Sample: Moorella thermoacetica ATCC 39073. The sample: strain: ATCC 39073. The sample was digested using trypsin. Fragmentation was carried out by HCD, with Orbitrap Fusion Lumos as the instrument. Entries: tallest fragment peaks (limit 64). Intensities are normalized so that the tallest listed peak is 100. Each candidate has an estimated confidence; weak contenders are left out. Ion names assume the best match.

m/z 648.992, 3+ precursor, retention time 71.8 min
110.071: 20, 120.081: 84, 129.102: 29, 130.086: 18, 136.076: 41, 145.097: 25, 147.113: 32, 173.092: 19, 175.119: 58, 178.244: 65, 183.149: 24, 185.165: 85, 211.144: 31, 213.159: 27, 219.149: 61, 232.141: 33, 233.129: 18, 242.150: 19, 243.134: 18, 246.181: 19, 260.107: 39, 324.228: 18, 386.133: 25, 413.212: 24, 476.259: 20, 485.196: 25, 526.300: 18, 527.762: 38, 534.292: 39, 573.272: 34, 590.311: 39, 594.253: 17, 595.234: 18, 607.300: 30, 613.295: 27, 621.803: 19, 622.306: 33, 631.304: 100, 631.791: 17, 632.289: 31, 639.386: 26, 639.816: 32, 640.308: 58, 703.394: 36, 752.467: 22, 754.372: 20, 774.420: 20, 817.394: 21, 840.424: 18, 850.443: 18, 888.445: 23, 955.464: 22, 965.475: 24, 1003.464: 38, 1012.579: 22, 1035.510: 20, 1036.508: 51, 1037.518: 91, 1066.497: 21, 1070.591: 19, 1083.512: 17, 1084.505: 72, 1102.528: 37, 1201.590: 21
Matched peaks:
175.12,y1 +R
817.39,y7
1003.46,y9 +DA
1102.53,y10 +V
1201.59,y11 +V
173.09,b2 +TA
1084.51,y10-H2O
145.10,a2
110.07,Imm-H
120.08,Imm-F
Ranking:
* TAQAMGLAVVDAGHFATER, 90%
PTMs: none | Explained intensity: 19% | Bond coverage: 6 of 18 | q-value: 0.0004 | Measured neutral mass: 1943.954 Da | Order not fixed by the main ion series: T1-A2, Q3-A8, D11-A12, G13-E18